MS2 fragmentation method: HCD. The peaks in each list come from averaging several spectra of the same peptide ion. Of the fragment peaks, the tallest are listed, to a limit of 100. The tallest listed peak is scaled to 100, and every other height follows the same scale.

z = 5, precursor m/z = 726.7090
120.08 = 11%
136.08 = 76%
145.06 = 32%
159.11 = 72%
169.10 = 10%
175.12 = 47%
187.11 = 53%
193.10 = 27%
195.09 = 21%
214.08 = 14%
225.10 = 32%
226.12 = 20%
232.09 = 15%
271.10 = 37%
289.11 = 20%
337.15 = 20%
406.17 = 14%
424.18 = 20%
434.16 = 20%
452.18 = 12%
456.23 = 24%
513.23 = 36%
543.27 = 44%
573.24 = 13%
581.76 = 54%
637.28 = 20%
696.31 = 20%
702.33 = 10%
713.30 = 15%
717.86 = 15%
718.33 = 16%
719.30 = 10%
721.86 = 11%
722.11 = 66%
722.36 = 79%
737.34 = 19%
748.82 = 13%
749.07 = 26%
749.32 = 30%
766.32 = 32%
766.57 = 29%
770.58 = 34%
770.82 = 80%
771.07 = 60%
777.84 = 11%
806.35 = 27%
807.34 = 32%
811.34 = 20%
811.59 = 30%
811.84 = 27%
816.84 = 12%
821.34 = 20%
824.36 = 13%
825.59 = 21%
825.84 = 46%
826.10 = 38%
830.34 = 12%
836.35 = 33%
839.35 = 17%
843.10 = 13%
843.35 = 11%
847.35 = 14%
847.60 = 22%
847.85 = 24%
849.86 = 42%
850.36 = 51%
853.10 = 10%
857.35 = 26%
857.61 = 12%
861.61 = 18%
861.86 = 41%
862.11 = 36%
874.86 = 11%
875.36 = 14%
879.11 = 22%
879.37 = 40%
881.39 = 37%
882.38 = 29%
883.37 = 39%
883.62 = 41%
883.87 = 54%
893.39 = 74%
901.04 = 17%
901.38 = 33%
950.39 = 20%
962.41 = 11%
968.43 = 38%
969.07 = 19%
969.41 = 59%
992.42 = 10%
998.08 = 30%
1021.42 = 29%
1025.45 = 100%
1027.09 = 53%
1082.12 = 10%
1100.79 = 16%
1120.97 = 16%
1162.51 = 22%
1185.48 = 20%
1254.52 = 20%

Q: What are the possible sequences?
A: VSGSGYSSGFGHHESSSGHSSGYTQHGSGSGHSSGHR
Certainty: almost certain, 99%
Other candidates: none

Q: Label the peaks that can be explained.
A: 175.12: y1; 456.23: y4; 543.27: y5; 737.34: y7; 881.39: y9; 968.43: y10; 1025.45: y11; 513.23: y11++; 1162.51: y12; 581.76: y12++; 696.31: y14++; 777.84: y15++; 806.35: y16++; 849.86: y17++; 893.39: y18++; 1120.97: y23++; 1185.48: y24++; 836.35: y25+++; 901.04: y27+++; 969.07: y29+++; 998.08: y30+++; 1027.09: y31+++; 187.11: b2; 825.84: b17++; 573.24: y12-NH3++; 637.28: y13-NH3++; 169.10: b2-H2O; 226.12: b3-H2O; 816.84: b17-H2O++; 159.11: a2; 145.06: int SG; 195.09: int GH; 214.08: int SGS-H2O; 225.10: int HS; 232.09: int SGS; 289.11: int SGSG; 120.08: immonium F; 136.08: immonium Y; 850.36: y17++ 13C; 882.38: y9 13C; 901.38: y27+++ 13C; 969.41: y29+++ 13C

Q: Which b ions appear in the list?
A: b2 and b17.

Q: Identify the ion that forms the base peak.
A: The peak at m/z 1025.45 comes from y11, that is, the last 11 residues (GSGSGHSSGHR), charge 1+.

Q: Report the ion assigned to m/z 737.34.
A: m/z: 737.34 | Ion: y7 | Description: the last 7 residues (GHSSGHR), charge 1+

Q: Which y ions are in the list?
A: y1, y4, y5, y7, y9, y10, y11, y12, y14, y15, y16, y17, y18, y23, y24, y25, y27, y29, y30 and y31.